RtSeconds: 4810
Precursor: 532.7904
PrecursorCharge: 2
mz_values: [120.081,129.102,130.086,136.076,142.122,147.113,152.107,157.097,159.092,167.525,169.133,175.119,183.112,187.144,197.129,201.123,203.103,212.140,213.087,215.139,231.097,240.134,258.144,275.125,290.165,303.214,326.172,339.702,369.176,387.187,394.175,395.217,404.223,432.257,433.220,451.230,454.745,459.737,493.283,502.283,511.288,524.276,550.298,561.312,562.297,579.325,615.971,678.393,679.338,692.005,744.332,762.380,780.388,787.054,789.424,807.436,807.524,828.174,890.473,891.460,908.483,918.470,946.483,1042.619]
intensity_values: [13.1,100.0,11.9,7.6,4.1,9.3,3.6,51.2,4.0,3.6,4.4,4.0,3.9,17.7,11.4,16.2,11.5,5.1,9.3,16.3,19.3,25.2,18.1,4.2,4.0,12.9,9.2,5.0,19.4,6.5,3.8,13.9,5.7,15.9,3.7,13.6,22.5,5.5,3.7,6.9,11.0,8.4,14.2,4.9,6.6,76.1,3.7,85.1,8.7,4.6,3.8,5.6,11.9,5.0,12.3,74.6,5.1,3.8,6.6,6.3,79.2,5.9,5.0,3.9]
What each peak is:
147.113  y1
303.214  y2
432.257  y3
579.325  y4
290.165  y4 2+
678.393  y5
339.702  y5 2+
807.436  y6
404.223  y6 2+
908.483  y7
454.745  y7 2+
157.097  b1
258.144  b2
387.187  b3
918.470  b7
459.737  b7 2+
130.086  y1-NH3
561.312  y4-H2O
562.297  y4-NH3
789.424  y6-H2O
395.217  y6-H2O 2+
890.473  y7-H2O
891.460  y7-NH3
240.134  b2-H2O
369.176  b3-H2O
129.102  a1
524.276  prec-NH3 2+
203.103  int TE-CO
213.087  int TE-H2O
231.097  int TE
433.220  int FER
120.081  Imm-F
Peptide call: [+43.0058]-LTEVFERK
Certainty: probable
Competing matches: none in contention
Modified residues: carbamylation on the N-terminus
Formula: C47H77N13O15
Mass error: +0.0 ppm
Intensity explained: 77%
Protein: Protein PRRC2C-like (LOC113493000, A0A7E5VE28)
Residues: 726-733
Protein's organism: Trichoplusia ni
Order not fixed by the main ion series: none

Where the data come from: The sample was obtained from Trichoplusia ni. The digesting enzyme was trypsin. Recorded with HCD fragmentation (instrument: Orbitrap Exploris 480).